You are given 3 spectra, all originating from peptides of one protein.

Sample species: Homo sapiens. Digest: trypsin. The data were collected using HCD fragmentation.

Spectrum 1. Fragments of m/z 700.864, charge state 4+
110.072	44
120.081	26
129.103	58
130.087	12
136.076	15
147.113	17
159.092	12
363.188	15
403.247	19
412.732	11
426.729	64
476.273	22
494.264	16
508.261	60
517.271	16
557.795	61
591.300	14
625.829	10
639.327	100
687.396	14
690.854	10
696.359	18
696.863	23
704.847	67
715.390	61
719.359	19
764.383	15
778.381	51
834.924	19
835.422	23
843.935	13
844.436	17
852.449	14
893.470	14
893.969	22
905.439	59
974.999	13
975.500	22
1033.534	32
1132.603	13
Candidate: RFVPSQHYVYMFLVKWQDLSEK
Reliability: 0.99
Other candidates: none
Labelled peaks: 147.113: y1 | 363.188: y3 | 476.273: y4 | 591.300: y5 | 719.359: y6 | 905.439: y7 | 1033.534: y8 | 517.271: y8(2+) | 1132.603: y9 | 843.935: y13(2+) | 893.470: y14(2+) | 974.999: y15(2+) | 403.247: b3 | 715.390: b6 | 852.449: b7 | 426.729: b7(2+) | 508.261: b8(2+) | 557.795: b9(2+) | 639.327: b10(2+) | 704.847: b11(2+) | 778.381: b12(2+) | 834.924: b13(2+) | 129.103: y1-H2O | 130.087: y1-NH3 | 835.422: b7-NH3 | 687.396: a6 | 696.359: prec-H2O(4+) | 110.072: imm(H) | 120.081: imm(F) | 136.076: imm(Y) | 159.092: imm(W) | 844.436: y13(2+) M+1 | 893.969: y14(2+) M+1 | 975.500: y15(2+) M+1

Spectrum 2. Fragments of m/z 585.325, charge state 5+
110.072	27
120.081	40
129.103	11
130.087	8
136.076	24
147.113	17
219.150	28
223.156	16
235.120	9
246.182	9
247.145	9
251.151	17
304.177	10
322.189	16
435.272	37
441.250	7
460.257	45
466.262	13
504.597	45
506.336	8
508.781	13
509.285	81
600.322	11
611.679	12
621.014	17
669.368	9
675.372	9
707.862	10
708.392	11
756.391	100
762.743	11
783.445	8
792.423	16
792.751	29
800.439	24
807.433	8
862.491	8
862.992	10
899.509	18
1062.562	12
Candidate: HIALLGFEKRFVPSQHYVYMFLVK
Reliability: 0.99
Other candidates: none
Labelled peaks: 147.113: y1 | 246.182: y2 | 506.336: y4 | 800.439: y6 | 899.509: y7 | 1062.562: y8 | 600.322: y9(2+) | 707.862: y11(2+) | 756.391: y12(2+) | 504.597: y12(3+) | 792.423: y19(3+) | 251.151: b2 | 322.189: b3 | 435.272: b4 | 441.250: b8(2+) | 862.491: b15(2+) | 621.014: b16(3+) | 675.372: b17(3+) | 708.392: b18(3+) | 762.743: b19(3+) | 129.103: y1-H2O | 130.087: y1-NH3 | 304.177: b3-H2O | 223.156: a2 | 219.150: internal FV-CO | 247.145: internal FV | 110.072: imm(H) | 120.081: imm(F) | 136.076: imm(Y) | 792.751: y19(3+) M+1 | 862.992: b15(2+) M+1

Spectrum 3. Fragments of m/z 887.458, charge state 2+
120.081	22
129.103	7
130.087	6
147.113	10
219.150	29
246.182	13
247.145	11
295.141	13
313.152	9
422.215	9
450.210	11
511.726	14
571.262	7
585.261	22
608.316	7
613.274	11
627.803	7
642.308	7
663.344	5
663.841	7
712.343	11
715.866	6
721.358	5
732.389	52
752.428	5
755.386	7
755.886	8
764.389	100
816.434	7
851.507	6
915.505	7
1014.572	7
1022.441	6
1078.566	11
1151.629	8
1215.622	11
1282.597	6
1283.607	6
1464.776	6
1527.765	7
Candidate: FVPSQHYVYM[Oxidation]FLVK
Reliability: 0.99
Other candidates: none
Labelled peaks: 147.113: y1 | 246.182: y2 | 816.434: y6 | 915.505: y7 | 1078.566: y8 | 1215.622: y9 | 608.316: y9(2+) | 715.866: y11(2+) | 1527.765: y12 | 764.389: y12(2+) | 247.145: b2 | 129.103: y1-H2O | 130.087: y1-NH3 | 851.507: y7-CH4SO | 1014.572: y8-CH4SO | 1151.629: y9-CH4SO | 732.389: y12-CH4SO(2+) | 755.386: y12-H2O(2+) | 219.150: a2 | 295.141: internal PSQ-H2O | 313.152: internal PSQ | 450.210: internal PSQH | 571.262: internal YM[Oxidation]FL | 613.274: internal PSQHY | 712.343: internal PSQHYV | 120.081: imm(F) | 755.886: y12-H2O(2+) M+1

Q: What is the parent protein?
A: Neutrophil cytosol factor 1 (NCF1, P14598).

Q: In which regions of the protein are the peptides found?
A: HIALLGFEKRFVPSQHYVYMFLVK (8-31), RFVPSQHYVYMFLVKWQDLSEK (17-38), FVPSQHYVYMFLVK (18-31).

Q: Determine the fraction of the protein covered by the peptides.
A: A total of 31 of 390 residues (8%).